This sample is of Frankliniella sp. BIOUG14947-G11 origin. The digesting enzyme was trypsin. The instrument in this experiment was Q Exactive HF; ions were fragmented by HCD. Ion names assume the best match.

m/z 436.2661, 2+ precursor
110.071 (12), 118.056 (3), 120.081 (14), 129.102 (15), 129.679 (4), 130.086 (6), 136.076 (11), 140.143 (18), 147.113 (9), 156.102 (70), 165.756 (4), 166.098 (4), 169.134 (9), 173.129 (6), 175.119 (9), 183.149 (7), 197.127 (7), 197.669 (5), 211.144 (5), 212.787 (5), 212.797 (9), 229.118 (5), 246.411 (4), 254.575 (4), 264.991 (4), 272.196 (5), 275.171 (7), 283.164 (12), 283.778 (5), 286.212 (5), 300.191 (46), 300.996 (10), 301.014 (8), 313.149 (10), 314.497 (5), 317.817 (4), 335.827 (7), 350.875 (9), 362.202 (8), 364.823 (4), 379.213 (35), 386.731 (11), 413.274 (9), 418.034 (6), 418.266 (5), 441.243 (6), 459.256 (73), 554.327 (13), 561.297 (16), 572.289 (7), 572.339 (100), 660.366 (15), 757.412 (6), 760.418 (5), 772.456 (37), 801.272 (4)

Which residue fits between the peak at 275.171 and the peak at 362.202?
The distance between the peaks is 87.031, which fits the residue mass of serine (S), 87.032.

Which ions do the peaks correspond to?
- y1 +K, 147.113
- y3 +GA, 275.171
- y4 +S, 362.202
- y5 +P, 459.256
- y6 +L, 572.339
- y7 +K(lac), 772.456
- y7++, 386.731
- b2 +VK(lac), 300.191
- b3 +L, 413.274
- y1-H2O, 129.102
- y1-NH3, 130.086
- y5-H2O, 441.243
- y6-H2O, 554.327
- b2-NH3, 283.164
- a2, 272.196
- internal LP-CO, 183.149
- internal LP, 211.144
- internal PSGA, 313.149

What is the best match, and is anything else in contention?
VK(lac)LPSGAK 0.90

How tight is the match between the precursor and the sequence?
The error is +0.2 ppm, given a calculated m/z of 436.2660.

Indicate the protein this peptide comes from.
Large ribosomal subunit protein uL2 (LOC113208498, A0A6J1SKL8, Frankliniella occidentalis), residues 148 to 155.

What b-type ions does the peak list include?
b2 and b3.